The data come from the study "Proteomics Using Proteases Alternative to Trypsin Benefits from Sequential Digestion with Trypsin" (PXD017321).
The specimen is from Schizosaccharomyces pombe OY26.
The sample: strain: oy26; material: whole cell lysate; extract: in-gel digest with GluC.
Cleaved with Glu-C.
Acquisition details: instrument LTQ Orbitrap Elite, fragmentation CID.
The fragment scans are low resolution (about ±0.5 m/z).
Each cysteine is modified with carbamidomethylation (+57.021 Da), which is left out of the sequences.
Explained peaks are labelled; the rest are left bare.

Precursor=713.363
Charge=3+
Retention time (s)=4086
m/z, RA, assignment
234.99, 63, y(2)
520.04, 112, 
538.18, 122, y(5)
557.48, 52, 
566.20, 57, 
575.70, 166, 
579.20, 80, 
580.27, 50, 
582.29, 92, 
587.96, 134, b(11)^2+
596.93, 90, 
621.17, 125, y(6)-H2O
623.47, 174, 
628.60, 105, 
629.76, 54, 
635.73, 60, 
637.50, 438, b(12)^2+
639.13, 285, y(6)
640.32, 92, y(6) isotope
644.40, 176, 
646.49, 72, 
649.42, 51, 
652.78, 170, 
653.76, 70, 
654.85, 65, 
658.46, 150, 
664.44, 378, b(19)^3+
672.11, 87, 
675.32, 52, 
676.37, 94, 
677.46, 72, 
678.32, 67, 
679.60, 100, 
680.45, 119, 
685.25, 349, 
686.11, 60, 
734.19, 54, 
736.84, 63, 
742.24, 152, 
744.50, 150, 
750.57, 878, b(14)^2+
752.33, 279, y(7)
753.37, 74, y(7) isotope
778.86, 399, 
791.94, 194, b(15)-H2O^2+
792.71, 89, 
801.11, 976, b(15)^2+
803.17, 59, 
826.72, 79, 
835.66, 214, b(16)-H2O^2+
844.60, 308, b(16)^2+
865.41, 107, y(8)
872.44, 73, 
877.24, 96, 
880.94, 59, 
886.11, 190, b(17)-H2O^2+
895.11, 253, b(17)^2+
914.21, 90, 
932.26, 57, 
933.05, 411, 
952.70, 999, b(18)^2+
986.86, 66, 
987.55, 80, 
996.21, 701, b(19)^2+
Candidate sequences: {"AASKFAERNAQVILTSTDSE": 0.90}
Modified residues: none
Taxon: Schizosaccharomyces pombe
Observed mass: 2137.067 Da
Order not fixed by the main ion series: A1-Q11